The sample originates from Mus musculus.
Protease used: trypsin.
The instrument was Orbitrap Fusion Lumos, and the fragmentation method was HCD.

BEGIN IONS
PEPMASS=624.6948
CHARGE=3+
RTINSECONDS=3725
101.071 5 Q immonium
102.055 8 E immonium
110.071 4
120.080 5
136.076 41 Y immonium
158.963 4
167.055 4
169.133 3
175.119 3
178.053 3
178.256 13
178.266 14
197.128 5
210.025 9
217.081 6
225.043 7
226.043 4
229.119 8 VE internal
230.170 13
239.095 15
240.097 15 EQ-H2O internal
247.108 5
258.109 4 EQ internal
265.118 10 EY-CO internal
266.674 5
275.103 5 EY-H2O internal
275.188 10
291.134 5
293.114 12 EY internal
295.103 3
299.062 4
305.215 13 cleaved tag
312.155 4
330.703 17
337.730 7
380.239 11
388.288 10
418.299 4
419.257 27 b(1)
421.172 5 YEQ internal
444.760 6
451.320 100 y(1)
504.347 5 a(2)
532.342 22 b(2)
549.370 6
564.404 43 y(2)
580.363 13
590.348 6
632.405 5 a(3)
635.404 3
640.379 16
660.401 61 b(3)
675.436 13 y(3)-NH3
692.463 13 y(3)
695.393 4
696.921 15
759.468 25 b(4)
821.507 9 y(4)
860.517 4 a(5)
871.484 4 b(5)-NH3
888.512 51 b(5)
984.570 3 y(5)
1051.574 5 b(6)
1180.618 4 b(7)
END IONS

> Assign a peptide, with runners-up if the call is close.
  (+304.21)-NLQVEYEQLK(+304.21) (prob. 0.99)

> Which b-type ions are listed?
b1, b2, b3, b4, b5, b6 and b7.